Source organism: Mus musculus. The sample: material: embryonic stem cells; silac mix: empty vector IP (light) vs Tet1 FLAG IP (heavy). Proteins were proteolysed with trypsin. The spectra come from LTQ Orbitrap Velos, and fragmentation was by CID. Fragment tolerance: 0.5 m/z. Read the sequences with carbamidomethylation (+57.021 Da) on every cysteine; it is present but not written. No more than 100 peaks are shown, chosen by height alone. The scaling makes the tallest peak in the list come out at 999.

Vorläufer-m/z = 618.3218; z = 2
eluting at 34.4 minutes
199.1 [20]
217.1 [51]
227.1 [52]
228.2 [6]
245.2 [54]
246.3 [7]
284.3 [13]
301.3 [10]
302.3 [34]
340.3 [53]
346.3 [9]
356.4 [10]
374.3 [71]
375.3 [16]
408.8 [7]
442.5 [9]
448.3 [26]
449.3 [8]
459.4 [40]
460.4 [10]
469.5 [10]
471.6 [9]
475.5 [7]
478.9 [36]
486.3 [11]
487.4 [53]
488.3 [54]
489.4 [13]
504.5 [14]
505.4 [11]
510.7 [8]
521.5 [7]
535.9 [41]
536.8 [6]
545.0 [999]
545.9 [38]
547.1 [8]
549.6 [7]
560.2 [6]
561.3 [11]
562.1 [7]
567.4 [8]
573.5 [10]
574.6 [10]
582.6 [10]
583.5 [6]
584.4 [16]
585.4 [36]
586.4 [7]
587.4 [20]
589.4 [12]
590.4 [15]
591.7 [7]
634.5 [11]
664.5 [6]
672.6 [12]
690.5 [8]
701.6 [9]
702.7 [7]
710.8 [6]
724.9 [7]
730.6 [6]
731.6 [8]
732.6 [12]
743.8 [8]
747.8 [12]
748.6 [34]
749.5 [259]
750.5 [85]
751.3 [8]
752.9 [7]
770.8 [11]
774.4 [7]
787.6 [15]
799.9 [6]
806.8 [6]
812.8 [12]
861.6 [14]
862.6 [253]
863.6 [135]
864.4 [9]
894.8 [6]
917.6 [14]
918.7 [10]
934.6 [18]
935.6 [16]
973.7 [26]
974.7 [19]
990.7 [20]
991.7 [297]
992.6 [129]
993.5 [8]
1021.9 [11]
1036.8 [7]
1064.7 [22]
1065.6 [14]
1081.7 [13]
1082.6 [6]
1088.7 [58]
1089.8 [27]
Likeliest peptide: FPELFNWFK(+8) (firm)
Elemental formula: C58[13C]6H82N10[15N]2O13 | Theoretical neutral mass: 1234.6266 Da | Precursor error: +2.0 ppm | Share of listed intensity explained: 78% | Cleavages seen: 6 of 8 | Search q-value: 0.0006 | Protein: Paired amphipathic helix protein Sin3a (Sin3a, Q60520) | Location: 512-520 | Species: Mus musculus | Neutral mass: 1234.629 Da
Fragment matches: 302.3 [y2 +FK(+8)], 488.3 [y3 +W], 749.5 [y5 +FN], 862.6 [y6 +L], 991.7 [y7 +E], 1088.7 [y8 +P], 545.0 [y8²⁺], 245.2 [b2 +FP], 374.3 [b3 +E], 487.4 [b4 +L], 748.6 [b6 +FN], 585.4 [y4-NH3], 973.7 [y7-H2O], 535.9 [y8-H2O²⁺], 227.1 [b2-H2O], 1064.7 [b8-NH3], 217.1 [a2], 459.4 [a4], 375.3 [b3+i], 489.4 [y3+i], 586.4 [y4-NH3+i], 750.5 [y5+i], 863.6 [y6+i], 974.7 [y7-H2O+i], 992.6 [y7+i], 1065.6 [b8-NH3+i], 1089.8 [y8+i]